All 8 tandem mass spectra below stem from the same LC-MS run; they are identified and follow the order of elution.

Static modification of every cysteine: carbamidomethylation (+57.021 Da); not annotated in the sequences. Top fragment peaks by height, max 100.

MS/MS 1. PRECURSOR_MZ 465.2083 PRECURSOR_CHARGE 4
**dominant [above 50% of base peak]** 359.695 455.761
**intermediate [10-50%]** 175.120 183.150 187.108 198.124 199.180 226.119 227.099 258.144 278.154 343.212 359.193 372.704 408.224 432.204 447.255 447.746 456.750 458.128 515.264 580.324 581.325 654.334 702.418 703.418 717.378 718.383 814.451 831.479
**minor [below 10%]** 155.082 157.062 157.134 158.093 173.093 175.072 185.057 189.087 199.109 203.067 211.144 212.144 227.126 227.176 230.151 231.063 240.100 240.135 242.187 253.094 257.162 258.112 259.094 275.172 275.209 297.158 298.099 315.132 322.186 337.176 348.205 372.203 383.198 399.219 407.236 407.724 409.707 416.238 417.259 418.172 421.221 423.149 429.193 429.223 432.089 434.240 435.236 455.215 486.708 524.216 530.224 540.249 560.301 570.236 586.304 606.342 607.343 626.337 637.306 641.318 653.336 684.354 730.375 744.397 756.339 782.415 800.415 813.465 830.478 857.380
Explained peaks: 212.144 b2-H2O+, 230.151 b2+, 257.162 y2-H2O+, 258.144 y2-NH3+, 275.172 y2+, 429.193 y7++, 486.708 y8++, 530.224 y9++, 684.354 b6+, 756.339 y6+, 857.380 y7+
Putative peptide: TKPELDDSDTDNHDQK 90%
Mods: none
Monoisotopic mass: 1856.8024 Da
Explained intensity: 7%

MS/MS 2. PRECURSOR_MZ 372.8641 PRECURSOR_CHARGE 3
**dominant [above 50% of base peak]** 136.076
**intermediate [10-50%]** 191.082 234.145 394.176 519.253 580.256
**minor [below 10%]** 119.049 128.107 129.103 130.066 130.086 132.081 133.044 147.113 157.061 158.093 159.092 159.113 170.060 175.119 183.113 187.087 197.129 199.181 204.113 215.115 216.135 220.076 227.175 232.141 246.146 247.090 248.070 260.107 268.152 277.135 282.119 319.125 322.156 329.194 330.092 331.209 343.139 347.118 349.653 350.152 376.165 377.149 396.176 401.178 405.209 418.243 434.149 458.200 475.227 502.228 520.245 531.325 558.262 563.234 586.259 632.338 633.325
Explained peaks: 158.093 y1-NH3+, 175.119 y1+, 215.115 y2-NH3+, 232.141 y2+, 331.209 y3+, 401.178 b3+, 418.243 y4+, 458.200 b4+, 531.325 y5+, 558.262 a5+, 586.259 b5+
Putative peptide: REDGQLSVGR 90%
Mods: none
Monoisotopic mass: 1115.5683 Da
Explained intensity: 9%
Taxon: Bombyx mori

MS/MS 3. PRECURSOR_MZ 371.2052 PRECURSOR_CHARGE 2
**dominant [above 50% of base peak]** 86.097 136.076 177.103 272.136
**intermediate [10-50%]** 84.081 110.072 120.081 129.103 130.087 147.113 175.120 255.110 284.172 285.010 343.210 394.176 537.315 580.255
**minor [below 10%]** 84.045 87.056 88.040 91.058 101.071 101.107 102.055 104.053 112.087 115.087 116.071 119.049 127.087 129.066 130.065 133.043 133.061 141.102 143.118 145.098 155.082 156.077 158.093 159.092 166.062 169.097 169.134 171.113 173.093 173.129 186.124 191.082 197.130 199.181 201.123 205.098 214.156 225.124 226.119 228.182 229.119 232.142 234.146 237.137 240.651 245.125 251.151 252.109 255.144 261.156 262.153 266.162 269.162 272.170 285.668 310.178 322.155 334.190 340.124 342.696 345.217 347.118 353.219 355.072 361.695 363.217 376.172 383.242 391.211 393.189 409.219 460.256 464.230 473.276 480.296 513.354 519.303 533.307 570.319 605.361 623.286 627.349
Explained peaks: 84.081 immonium K-NH3, 101.107 immonium K, 110.072 immonium H, 120.081 immonium F, 129.103 y1-H2O+, 130.087 y1-NH3+, 147.113 y1+, 177.103 a2+, 205.098 b2+, 240.651 y4++, 266.162 y2-H2O+, 269.162 y5++, 284.172 y2+, 334.190 PVH internal, 342.696 y6++, 383.242 y3+, 391.211 GPVH internal, 480.296 y4+, 537.315 y5+
Putative peptide: GFGPVHK 99%
Mods: none
Monoisotopic mass: 740.3970 Da
Explained intensity: 34%
Taxon: Bombyx mori

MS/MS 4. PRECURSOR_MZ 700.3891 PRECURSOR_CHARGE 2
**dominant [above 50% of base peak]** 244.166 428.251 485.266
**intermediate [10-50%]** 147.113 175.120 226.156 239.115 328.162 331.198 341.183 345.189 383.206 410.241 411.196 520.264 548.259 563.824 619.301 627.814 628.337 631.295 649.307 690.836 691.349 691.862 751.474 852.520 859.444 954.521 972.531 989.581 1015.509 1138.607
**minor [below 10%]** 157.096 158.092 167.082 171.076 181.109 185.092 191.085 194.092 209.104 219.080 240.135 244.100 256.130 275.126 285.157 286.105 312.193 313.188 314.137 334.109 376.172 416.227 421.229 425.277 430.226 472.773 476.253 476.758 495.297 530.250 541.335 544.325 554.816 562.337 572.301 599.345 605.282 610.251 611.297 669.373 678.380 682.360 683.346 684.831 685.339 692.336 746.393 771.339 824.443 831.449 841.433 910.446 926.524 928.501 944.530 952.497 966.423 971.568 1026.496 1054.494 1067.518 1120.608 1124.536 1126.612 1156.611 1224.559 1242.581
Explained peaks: 147.113 y1+, 181.109 AH-CO internal, 185.092 b2-H2O+, 209.104 AH internal, 226.156 y2-H2O+, 239.115 HT internal, 244.166 y2+, 256.130 b3-H2O+, 275.126 HH internal, 312.193 TPL internal, 313.188 y3-H2O+, 331.198 y3+, 376.172 HHT internal, 383.206 a4+, 410.241 y4-H2O+, 411.196 b4+, 425.277 TPLI internal, 428.251 y4+, 430.226 b8++, 495.297 y9++, 520.264 a5+, 530.250 b5-H2O+, 541.335 y5+, 548.259 b5+, 554.816 y10-H2O++, 563.824 y10++, 599.345 y11++, 631.295 b6-H2O+, 649.307 b6+, 751.474 y7+, 831.449 a8+, 841.433 b8-H2O+, 852.520 y8+, 859.444 b8+, 944.530 a9+, 954.521 b9-H2O+, 971.568 y9-H2O+, 972.531 b9+, 989.581 y9+, 1138.607 b11-H2O+, 1156.611 b11+
Putative peptide: TTAHHTPLIPSPK 99%
Mods: none
Monoisotopic mass: 1398.7619 Da
Explained intensity: 58%
Taxon: Bombyx mori

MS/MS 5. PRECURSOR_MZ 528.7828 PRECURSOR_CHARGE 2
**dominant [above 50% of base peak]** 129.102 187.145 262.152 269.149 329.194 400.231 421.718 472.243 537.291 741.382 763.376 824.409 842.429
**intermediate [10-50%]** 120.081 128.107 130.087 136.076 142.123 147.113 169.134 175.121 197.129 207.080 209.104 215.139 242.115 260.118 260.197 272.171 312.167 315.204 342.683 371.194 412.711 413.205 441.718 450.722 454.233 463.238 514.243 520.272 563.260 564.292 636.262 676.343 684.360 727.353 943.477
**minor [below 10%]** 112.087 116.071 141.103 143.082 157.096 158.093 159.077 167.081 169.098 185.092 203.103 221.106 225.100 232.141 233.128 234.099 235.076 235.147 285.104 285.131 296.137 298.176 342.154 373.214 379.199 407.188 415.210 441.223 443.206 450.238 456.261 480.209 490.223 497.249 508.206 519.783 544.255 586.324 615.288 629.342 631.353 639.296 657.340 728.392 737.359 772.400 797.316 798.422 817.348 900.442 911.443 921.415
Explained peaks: 112.087 immonium R-NH3, 120.081 immonium F, 141.103 AP-CO internal, 158.093 y1-NH3+, 169.098 AP internal, 175.121 y1+, 185.092 TT-H2O internal, 187.145 a2+, 197.129 b2-H2O+, 203.103 TT internal, 209.104 HA internal, 215.139 b2+, 232.141 y2+, 269.149 y5++, 298.176 b3-H2O+, 312.167 y3-NH3+, 329.194 y3+, 342.683 y6++, 371.194 y7++, 400.231 y4+, 412.711 y8-H2O++, 413.205 y8-NH3++, 421.718 y8++, 443.206 TGFH internal, 463.238 y9-H2O++, 472.243 y9++, 519.783 precursor-H2O++, 537.291 y5+, 629.342 a6+, 657.340 b6+, 684.360 y6+, 741.382 y7+, 842.429 y8+, 943.477 y9+
Putative peptide: ITTGFHAPGR 99%
Mods: none
Monoisotopic mass: 1055.5512 Da
Explained intensity: 55%
Probably co-isolated: GTHSLWDSR, 2+, precursor 529.75. Ions: 159.077 b2+, 262.152 y2+, 296.137 b3+, 563.260 y4+, 676.343 y5+, 763.376 y6+

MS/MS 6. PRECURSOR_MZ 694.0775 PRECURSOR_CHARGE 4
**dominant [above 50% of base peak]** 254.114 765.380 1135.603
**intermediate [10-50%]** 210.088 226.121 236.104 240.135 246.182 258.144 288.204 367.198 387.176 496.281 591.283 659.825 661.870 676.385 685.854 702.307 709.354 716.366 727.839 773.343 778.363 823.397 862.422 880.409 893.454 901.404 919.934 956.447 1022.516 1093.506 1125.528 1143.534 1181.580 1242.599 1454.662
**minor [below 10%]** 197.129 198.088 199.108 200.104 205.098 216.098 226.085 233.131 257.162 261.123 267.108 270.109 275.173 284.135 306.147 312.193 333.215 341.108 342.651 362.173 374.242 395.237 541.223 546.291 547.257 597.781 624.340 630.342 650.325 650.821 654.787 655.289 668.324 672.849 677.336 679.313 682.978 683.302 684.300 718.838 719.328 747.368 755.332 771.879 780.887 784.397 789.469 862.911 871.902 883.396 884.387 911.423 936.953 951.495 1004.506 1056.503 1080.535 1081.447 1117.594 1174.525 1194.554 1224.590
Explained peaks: 257.162 y2-H2O+, 258.144 y2-NH3+, 275.173 y2+, 306.147 GFT internal, 362.173 TPY internal, 374.242 y3+, 547.257 y10++, 597.781 y11++, 679.313 y12++, 684.300 b8-H2O+, 702.307 b8+, 718.838 y13-H2O++, 719.328 y13-NH3++, 727.839 y13++, 755.332 b9-H2O+, 773.343 b9+, 778.363 y14++, 784.397 y7+, 871.902 y16-NH3++, 880.409 y16++, 883.396 b10-H2O+, 901.404 b10+, 936.953 y17++, 956.447 y9+, 1093.506 y10+, 1194.554 y11+, 1454.662 y13+
Putative peptide: GPGSTSSQAQIGFTPYTHGDASHDVQK 99%
Mods: none
Monoisotopic mass: 2772.2739 Da
Explained intensity: 23%
Taxon: Bombyx mori

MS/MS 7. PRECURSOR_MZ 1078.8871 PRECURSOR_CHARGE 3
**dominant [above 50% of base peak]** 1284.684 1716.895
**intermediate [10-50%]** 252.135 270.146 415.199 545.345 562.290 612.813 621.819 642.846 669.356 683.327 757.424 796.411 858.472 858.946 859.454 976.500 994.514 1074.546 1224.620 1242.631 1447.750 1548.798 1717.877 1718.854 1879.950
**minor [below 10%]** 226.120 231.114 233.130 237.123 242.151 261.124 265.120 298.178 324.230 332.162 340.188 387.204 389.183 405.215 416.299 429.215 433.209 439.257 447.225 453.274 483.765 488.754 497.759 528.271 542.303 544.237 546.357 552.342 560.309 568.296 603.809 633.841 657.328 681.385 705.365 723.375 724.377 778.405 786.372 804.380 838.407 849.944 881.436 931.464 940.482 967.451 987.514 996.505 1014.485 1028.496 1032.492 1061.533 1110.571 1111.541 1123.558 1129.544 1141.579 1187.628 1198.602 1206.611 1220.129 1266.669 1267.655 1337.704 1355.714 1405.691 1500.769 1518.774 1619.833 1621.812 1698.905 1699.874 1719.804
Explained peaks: 233.130 YP-CO internal, 237.123 TY-CO internal, 252.135 PAT-H2O internal, 261.124 YP internal, 265.120 TY internal, 270.146 PAT internal, 298.178 PLS internal, 324.230 b3+, 332.162 YPA internal, 340.188 PIE internal, 416.299 y3+, 433.209 YPAT internal, 439.257 PIEV internal, 447.225 PTFT internal, 453.274 b4+, 528.271 PLSET internal, 545.345 y4+, 552.342 b5+, 560.309 PTFTI internal, 568.296 PIEVE internal, 633.841 y11-H2O++, 642.846 y11++, 681.385 b6+, 683.327 PIEVED internal, 723.375 PTFTIY internal, 724.377 y12++, 757.424 y6+, 778.405 b7-H2O+, 796.411 b7+, 849.944 y15-H2O++, 858.472 y7+, 858.946 y15++, 859.454 y15++ iso1, 940.482 y16++, 976.500 b9-H2O+, 987.514 y8+, 994.514 b9+, 1074.546 y9+, 1141.579 b10+, 1187.628 y10+, 1220.129 y21++, 1224.620 b11-H2O+, 1242.631 b11+, 1266.669 y11-H2O+, 1267.655 y11-NH3+, 1284.684 y11+, 1337.704 b12-H2O+, 1355.714 b12+, 1447.750 y12+, 1500.769 b13-H2O+, 1518.774 b13+, 1548.798 y13+, 1619.833 y14+, 1699.874 y15-NH3+, 1716.895 y15+, 1879.950 y16+
Putative peptide: IPIEVEDPTFTIYPATYPLSETPDELKR 85% or PIIEVEDPTFTIYPATYPLSETPDELKR 10%
The peaks leave doubt about the order of one residue pair.
Mods: none
Monoisotopic mass: 3233.6384 Da
Explained intensity: 71%

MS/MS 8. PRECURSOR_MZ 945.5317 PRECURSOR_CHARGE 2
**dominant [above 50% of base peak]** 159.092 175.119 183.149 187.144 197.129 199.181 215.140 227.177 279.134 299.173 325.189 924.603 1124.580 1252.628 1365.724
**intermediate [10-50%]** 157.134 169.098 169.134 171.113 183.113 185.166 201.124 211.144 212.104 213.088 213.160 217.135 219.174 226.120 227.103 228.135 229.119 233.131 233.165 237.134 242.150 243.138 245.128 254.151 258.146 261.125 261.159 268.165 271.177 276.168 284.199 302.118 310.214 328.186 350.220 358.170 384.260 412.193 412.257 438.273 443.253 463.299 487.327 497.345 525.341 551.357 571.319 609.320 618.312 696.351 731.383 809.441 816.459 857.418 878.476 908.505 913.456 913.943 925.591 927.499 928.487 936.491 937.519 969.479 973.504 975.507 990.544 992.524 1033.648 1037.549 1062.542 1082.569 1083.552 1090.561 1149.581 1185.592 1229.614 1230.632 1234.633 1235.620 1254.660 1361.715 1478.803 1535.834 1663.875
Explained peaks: 175.119 y1+, 199.181 a2+, 227.177 b2+, 242.150 LGA internal, 258.146 LSG internal, 284.199 b3+, 299.173 LGAG internal, 384.260 a5+, 412.257 b5+, 497.345 a6+, 525.341 b6+, 609.320 y5+, 618.312 y11-NH3++, 696.351 y6+, 731.383 y13-NH3++, 809.441 y7+, 908.505 y8+, 1037.549 y9+, 1124.580 y10+, 1234.633 y11-H2O+, 1235.620 y11-NH3+, 1252.628 y11+, 1365.724 y12+, 1478.803 y13+, 1535.834 y14+, 1663.875 y16+
Putative peptide: ILGAGLLQSEVLSGMVFR 99%
Mods: none
Monoisotopic mass: 1889.0445 Da
Explained intensity: 32%
Taxon: Bombyx mori

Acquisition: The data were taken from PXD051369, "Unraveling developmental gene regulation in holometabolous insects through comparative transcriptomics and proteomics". Material from Bombyx mori was analysed. Recorded for this sample: material: whole animal; time: pupa, day 3 post-pupation; stage: pupa. The proteins underwent trypsin digestion. Recorded with HCD fragmentation (instrument: Orbitrap Exploris 480).